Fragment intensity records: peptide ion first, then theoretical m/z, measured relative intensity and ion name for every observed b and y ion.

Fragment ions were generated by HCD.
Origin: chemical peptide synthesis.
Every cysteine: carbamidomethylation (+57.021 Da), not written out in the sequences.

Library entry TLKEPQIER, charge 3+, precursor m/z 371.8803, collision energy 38
175.12	79	y(1)+
215.14	12	b(2)+
304.16	30	y(2)+
321.68	17	y(5)++
417.25	47	y(3)+
472.28	22	b(4)+
545.30	26	y(4)+
642.36	100	y(5)+
771.40	26	y(6)+

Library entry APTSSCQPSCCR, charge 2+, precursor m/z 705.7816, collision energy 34
169.10	20	b(2)+
175.12	4	y(1)+
270.14	10	b(3)+
357.18	4	b(4)+
444.21	5	b(5)+
582.21	6	y(4)+
670.26	39	y(11)++
679.27	100	y(5)+
732.30	5	b(7)+
807.32	19	y(6)+
967.35	27	y(7)+
1054.39	27	y(8)+
1141.42	41	y(9)+
1242.47	36	y(10)+

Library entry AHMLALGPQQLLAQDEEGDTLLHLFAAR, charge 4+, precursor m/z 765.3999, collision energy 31
175.12	31	y(1)+
209.10	19	b(2)+
246.16	10	y(2)+
317.19	23	y(3)+
340.14	27	b(3)+
396.22	7	b(8)++
453.23	22	b(4)+
460.24	20	b(9)++
464.26	46	y(4)+
521.31	13	y(9)++
524.26	100	b(5)+
524.27	100	b(10)++
577.35	47	y(5)+
580.82	19	b(11)++
607.34	23	y(11)++
637.35	60	b(6)+
637.36	60	b(12)++
671.86	27	y(12)++
694.37	71	b(7)+
714.40	75	y(6)+
736.38	20	y(13)++
793.89	44	y(14)++
827.49	48	y(7)+
857.92	20	y(15)++
893.44	62	y(16)++
919.48	29	b(9)+
940.57	23	y(8)+
949.98	34	y(17)++
1006.53	15	y(18)++
1041.62	26	y(9)+
1047.54	37	b(10)+
1070.56	6	y(19)++
1156.65	17	y(10)+
1160.62	17	b(11)+
1213.67	37	y(11)+
1342.71	19	y(12)+
1471.75	7	y(13)+
1586.78	11	y(14)+

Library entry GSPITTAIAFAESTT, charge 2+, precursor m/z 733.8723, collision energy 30
120.07	60	y(1)+
145.06	10	b(2)+
221.11	100	y(2)+
242.11	45	b(3)+
308.15	31	y(3)+
355.20	48	b(4)+
437.19	15	y(4)+
456.25	39	b(5)+
508.22	31	y(5)+
557.29	21	b(6)+
628.33	49	b(7)+
655.29	23	y(6)+
726.33	25	y(7)+
741.41	32	b(8)+
812.45	38	b(9)+
839.41	12	y(8)+
959.52	23	b(10)+

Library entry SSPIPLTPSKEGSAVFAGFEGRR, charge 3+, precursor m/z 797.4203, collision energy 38
175.07	4	b(2)+
175.12	33	y(1)+
194.62	1	y(3)++
272.12	17	b(3)+
361.19	1	y(6)++
385.21	5	b(4)+
388.24	9	y(3)+
396.71	1	y(7)++
470.24	1	y(8)++
555.30	2	y(10)++
598.81	2	y(11)++
627.32	17	y(12)++
664.35	2	y(5)+
691.84	14	y(13)++
721.37	5	y(6)+
755.89	8	y(14)++
792.41	4	y(7)+
799.41	14	y(15)++
799.92	12	b(16)++
847.93	100	y(16)++
898.46	27	y(17)++
939.48	4	y(8)+
955.00	11	y(18)++
1003.53	92	y(19)++
1038.55	3	y(9)+
1060.07	2	y(20)++
1109.59	4	y(10)+
1253.64	6	y(12)+
1382.68	2	y(13)+

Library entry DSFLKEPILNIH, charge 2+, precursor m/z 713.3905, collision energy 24
156.08	100	y(1)+
203.07	2	b(2)+
269.16	20	y(2)+
350.13	34	b(3)+
383.20	16	y(3)+
463.22	26	b(4)+
482.28	10	y(8)++
496.29	9	y(4)+
522.29	4	b(9)++
538.83	12	y(9)++
579.31	7	b(10)++
591.31	5	b(5)+
609.37	1	y(5)+
612.36	16	y(10)++
635.86	4	b(11)++
655.88	28	y(11)++
706.42	60	y(6)+
720.36	39	b(6)+
835.47	30	y(7)+
930.49	8	b(8)+
963.56	28	y(8)+
1043.58	10	b(9)+
1076.65	6	y(9)+
1157.62	12	b(10)+
1270.70	25	b(11)+